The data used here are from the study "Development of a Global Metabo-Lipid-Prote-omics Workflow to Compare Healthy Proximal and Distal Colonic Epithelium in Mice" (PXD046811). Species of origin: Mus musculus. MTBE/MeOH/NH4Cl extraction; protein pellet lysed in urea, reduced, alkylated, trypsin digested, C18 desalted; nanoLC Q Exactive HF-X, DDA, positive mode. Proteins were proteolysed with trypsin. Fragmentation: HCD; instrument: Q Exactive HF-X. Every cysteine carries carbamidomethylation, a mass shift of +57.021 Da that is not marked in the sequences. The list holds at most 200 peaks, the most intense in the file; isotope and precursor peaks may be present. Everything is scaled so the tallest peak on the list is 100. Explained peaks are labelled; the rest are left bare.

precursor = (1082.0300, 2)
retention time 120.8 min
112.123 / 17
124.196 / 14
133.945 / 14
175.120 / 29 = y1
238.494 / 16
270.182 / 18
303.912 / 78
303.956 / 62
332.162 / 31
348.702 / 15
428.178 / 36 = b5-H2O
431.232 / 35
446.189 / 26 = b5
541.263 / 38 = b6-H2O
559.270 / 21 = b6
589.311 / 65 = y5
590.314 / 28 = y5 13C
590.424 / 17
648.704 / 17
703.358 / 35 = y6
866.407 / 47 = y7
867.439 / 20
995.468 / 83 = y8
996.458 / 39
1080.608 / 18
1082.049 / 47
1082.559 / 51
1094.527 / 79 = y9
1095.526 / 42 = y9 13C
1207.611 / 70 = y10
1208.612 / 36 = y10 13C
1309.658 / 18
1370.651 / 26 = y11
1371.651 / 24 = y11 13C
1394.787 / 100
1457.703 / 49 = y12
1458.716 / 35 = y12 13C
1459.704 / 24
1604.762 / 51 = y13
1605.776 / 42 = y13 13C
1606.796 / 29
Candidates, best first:
  SAATDIFSYLVEYNPSMVR 0.99
PTMs: none
Formula: C97H147N23O31S
Monoisotopic mass: 2162.0354 Da
Mass error: +4.6 ppm
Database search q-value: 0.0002
Protein match: Serine/threonine-protein phosphatase 4 regulatory subunit 3A (Ppp4r3a, Q6P2K6)
Protein's organism: Mus musculus
Observed mass: 2162.045 Da
Residues the ladder does not order: S1-D5, P15-V18